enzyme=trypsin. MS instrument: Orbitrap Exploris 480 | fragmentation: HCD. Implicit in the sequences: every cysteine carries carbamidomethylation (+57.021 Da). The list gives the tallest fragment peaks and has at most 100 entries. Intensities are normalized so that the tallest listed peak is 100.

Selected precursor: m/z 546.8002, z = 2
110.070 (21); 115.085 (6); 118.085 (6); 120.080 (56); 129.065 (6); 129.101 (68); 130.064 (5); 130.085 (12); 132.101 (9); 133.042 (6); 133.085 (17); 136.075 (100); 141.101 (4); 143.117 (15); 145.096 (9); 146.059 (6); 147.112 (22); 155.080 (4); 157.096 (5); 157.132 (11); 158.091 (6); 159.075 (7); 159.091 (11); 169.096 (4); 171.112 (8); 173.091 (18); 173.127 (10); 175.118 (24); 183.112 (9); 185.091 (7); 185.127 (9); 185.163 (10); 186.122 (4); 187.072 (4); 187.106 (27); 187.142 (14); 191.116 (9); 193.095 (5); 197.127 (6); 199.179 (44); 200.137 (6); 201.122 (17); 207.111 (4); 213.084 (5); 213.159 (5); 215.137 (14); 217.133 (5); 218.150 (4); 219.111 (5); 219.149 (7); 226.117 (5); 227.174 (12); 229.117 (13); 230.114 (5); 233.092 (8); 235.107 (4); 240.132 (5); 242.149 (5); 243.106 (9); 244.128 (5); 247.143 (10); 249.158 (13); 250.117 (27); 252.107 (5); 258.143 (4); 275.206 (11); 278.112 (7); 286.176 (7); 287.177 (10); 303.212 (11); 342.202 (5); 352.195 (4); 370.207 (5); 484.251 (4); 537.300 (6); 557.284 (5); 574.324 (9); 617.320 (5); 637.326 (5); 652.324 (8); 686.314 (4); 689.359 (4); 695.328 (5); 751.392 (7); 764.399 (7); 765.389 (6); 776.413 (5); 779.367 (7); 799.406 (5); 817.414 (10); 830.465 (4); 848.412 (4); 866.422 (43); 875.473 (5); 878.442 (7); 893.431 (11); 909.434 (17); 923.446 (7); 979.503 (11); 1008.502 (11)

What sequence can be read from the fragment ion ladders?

The precursor's neutral mass is 1091.586 Da, given m/z 546.8002 and charge 2+.

y ions, from the C-terminus, starting at water plus a proton (19.018):
y1 147.112: +128.094 = K
y2 275.206: +128.094 = K
y4 537.300: +262.094 = a mass that would fit D + F, or M + M
y5 652.324: +115.024 = D
y6 751.392: +99.068 = V
y7 866.422: +115.030 = D
y8 979.503: +113.081 = L/I
From the final y ion to the full peptide (MH+): 113.09 = L/I

b series from the N-terminal end, starting value H+ (1.007):
b2 227.174: +226.167 = tentatively L/I + L/I
b3 342.202: +115.028 = D

Result: LLDVD{262.094}KK, incomplete where a mass is shown. Any L could be I.

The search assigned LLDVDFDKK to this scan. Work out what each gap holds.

- FD: calculated 262.095, observed 262.094
Total: 1091.586 Da calculated, 1091.586 Da from the precursor.

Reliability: 99%
Peaks accounted for: 147.112 is y1 | 275.206 is y2 | 537.300 is y4 | 652.324 is y5 | 751.392 is y6 | 866.422 is y7 | 979.503 is y8 | 227.174 is b2 | 342.202 is b3 | 129.101 is y1-H2O | 130.085 is y1-NH3 | 848.412 is y7-H2O | 199.179 is a2 | 120.080 is imm. F